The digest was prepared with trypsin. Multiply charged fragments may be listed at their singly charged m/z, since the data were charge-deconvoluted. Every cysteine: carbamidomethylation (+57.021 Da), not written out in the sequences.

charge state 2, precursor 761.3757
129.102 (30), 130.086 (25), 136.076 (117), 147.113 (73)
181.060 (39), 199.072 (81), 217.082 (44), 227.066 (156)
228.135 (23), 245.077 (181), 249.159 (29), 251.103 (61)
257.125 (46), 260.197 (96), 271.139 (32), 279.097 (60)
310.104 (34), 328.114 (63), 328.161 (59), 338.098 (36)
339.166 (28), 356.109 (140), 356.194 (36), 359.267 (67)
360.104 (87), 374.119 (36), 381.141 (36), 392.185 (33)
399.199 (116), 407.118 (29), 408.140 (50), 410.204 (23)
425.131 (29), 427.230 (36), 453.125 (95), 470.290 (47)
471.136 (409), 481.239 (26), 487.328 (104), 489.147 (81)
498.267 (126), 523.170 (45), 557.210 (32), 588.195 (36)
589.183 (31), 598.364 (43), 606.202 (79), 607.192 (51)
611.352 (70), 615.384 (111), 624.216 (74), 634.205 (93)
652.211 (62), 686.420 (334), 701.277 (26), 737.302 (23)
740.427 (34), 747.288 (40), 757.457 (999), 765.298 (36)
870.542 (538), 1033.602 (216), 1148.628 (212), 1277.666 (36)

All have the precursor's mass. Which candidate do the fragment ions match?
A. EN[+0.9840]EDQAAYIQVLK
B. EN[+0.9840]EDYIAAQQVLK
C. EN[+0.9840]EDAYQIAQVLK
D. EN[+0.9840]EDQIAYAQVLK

Option: B; peptide: EN[+0.9840]EDYIAAQQVLK.

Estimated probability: 98%
Ion assignments: y1-H2O at 129.10 | y1-NH3 at 130.09 | Imm-Y at 136.08 | y1 at 147.11 | a2 at 217.08 | b2-H2O at 227.07 | QV internal at 228.14 | b2 at 245.08 | DY-CO internal at 251.10 | QQ internal at 257.13 | y2 at 260.20 | AAQ internal at 271.14 | DY internal at 279.10 | AQQ internal at 328.16 | b3-H2O at 356.11 | QQV internal at 356.19 | y3 at 359.27 | N[+0.9840]ED internal at 360.10 | b3 at 374.12 | DYI internal at 392.19 | AAQQ internal at 399.20 | EDY internal at 408.14 | AQQV internal at 427.23 | b4-H2O at 471.14 | y4 at 487.33 | b4 at 489.15 | N[+0.9840]EDY internal at 523.17 | y5 at 615.38 | a5 at 624.22 | b5-H2O at 634.21 | b5 at 652.21 | y6 at 686.42 | a6 at 737.30 | y7-NH3 at 740.43 | b6-H2O at 747.29 | y7 at 757.46 | b6 at 765.30 | y8 at 870.54 | y9 at 1033.60 | y10 at 1148.63 | y11 at 1277.67